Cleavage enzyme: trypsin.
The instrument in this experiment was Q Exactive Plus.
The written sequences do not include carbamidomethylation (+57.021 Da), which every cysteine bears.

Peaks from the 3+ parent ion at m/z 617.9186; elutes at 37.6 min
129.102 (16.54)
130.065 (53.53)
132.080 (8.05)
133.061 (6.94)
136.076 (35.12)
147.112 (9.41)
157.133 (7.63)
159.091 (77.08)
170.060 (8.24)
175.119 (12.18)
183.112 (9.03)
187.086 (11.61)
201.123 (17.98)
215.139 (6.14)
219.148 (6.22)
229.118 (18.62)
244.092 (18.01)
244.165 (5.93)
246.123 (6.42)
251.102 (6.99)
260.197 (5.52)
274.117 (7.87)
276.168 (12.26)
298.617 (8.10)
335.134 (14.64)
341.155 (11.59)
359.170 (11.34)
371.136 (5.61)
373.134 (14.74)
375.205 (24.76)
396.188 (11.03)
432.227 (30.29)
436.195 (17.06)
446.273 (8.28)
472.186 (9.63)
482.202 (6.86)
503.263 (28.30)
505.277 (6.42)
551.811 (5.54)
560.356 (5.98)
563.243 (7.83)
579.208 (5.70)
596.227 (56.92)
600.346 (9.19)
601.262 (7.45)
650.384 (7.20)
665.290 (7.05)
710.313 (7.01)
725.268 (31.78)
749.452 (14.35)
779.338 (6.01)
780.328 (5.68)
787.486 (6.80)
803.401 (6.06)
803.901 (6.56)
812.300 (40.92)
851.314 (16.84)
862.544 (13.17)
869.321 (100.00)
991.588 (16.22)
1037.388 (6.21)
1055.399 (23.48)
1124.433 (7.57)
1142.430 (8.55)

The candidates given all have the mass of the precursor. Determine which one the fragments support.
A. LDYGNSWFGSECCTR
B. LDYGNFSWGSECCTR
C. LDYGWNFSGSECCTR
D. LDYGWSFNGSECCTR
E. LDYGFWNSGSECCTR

Which one? B, LDYGNFSWGSECCTR. Matching b and y ions: 10 for A, 13 for B, 9 for C, 9 for D and 9 for E.

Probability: 99%
Matched peaks: 175.119 is y1 | 276.168 is y2 | 436.195 is y3 | 596.227 is y4 | 298.617 is y4^2+ | 725.268 is y5 | 812.300 is y6 | 869.321 is y7 | 1055.399 is y8 | 1142.430 is y9 | 229.118 is b2 | 563.243 is b5 | 710.313 is b6 | 851.314 is y7-18 | 1037.388 is y8-18 | 779.338 is b7-18 | 201.123 is a2 | 246.123 is internal SW-28 | 274.117 is internal SW | 335.134 is internal YGN | 482.202 is internal YGNF | 136.076 is imm. Y | 159.091 is imm. W